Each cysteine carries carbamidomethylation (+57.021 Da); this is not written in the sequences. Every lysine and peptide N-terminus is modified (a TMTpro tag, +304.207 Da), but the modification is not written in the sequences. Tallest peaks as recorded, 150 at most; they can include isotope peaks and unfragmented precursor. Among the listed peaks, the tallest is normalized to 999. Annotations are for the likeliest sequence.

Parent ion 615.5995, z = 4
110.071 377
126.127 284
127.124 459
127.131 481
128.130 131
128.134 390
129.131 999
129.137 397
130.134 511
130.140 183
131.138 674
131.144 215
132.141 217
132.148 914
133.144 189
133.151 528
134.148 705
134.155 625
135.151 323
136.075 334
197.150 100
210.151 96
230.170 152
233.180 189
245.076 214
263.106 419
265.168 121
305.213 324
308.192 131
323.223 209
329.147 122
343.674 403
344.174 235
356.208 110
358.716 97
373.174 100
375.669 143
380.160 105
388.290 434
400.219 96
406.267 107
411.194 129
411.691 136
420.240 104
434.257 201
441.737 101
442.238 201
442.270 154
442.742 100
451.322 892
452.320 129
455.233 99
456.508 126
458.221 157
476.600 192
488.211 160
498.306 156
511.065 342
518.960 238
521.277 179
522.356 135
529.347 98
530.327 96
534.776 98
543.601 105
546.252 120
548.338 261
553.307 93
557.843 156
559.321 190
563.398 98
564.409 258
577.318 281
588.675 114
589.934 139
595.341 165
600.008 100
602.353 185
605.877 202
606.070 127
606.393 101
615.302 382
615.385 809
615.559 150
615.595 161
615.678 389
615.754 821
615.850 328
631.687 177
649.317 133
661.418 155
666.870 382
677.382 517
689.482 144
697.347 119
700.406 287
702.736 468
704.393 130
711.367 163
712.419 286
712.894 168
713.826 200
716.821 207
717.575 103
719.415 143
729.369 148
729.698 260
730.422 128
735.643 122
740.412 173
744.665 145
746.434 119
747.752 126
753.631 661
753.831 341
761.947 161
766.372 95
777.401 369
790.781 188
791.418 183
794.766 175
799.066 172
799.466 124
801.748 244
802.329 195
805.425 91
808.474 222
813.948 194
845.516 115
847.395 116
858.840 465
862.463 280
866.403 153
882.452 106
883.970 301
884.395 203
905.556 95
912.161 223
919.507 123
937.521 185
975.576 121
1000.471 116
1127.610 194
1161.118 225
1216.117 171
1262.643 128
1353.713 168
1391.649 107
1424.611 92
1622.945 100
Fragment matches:
mz,ion
451.32,y(1) +K
564.41,y(2) +L
808.47,y(4) +DE
937.52,y(5) +E
799.47,y(8)^2 +EKV
406.27,b(1) +T
548.34,b(3) +AA
677.38,b(4) +E
791.42,b(5) +N
862.46,b(6) +A
712.42,b(8)^2 +EK
761.95,b(9)^2 +V
883.97,b(11)^2 +ED
919.51,y(5)-H2O
530.33,b(3)-H2O
305.21,cleaved tag
126.13,tag reporter
127.12,tag reporter
127.13,tag reporter
128.13,tag reporter
128.13,tag reporter
129.13,tag reporter
129.14,tag reporter
130.13,tag reporter
130.14,tag reporter
131.14,tag reporter
131.14,tag reporter
132.14,tag reporter
132.15,tag reporter
133.14,tag reporter
133.15,tag reporter
134.15,tag reporter
134.16,tag reporter
135.15,tag reporter
Putative IDs:
  TAAENAEKVEDELK 99%
Mods: only the fixed ones | Monoisotopic mass: 2458.3737 Da | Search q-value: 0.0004 | Protein's organism: Homo sapiens | Measured neutral mass: 2458.369 Da

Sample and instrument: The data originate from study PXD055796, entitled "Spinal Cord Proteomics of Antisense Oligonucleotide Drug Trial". Material from Homo sapiens was analysed. The sample: run type: fraction series; material: spinal cord tissue; extract: high-pH reversed-phase peptide fraction; fraction: 54. The protein sample was treated with trypsin for digestion. Setup: Orbitrap Astral, HCD.